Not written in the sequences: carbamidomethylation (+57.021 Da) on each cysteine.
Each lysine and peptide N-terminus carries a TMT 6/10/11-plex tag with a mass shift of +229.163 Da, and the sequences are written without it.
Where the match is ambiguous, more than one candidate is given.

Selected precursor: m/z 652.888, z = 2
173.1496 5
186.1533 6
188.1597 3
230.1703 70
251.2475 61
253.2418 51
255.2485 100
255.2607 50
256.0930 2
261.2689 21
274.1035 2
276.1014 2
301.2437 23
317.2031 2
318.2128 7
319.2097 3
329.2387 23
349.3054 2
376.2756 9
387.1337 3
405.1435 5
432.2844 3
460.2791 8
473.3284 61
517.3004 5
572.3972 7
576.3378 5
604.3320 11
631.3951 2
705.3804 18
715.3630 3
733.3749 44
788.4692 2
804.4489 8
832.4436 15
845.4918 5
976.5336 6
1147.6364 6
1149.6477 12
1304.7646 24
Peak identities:
230.17  cleaved tag
256.09  int(GSE-H2O)
274.10  int(GSE)
276.10  int(MGS)
301.24  a(1)
329.24  b(1)
376.28  y(1)
405.14  int(MGSE)
432.28  a(2)
460.28  b(2)
473.33  y(2)
517.30  b(3)
572.40  y(3)
576.34  a(4)
604.33  b(4)
705.38  a(5)
715.36  b(5)-H2O
733.37  b(5)
788.47  y(5)
804.45  a(6)
832.44  b(6)
845.49  y(6)
976.53  y(7)
1304.76  prec
Proposed peptides:
1. VMGSEVPK | very strong
Modified residues: only the fixed ones
Molecular formula: C52[13C]8H103N11[15N]2O16S
Bond coverage: 7 of 7
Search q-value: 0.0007
Precursor neutral mass: 1303.761 Da
Order not fixed by the main ion series: none

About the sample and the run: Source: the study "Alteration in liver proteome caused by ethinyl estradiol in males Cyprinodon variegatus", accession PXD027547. Material from Cyprinodon variegatus was analysed. Sample details: run type: fraction series; material: liver; sex: male; TMT mix: 5 ethinyl estradiol 100 ng/L pools and 5 solvent control (DMSO) pools; time: 7 days exposure. Peptides were produced with trypsin as the protease. What were the spectra measured on? LTQ Orbitrap Elite.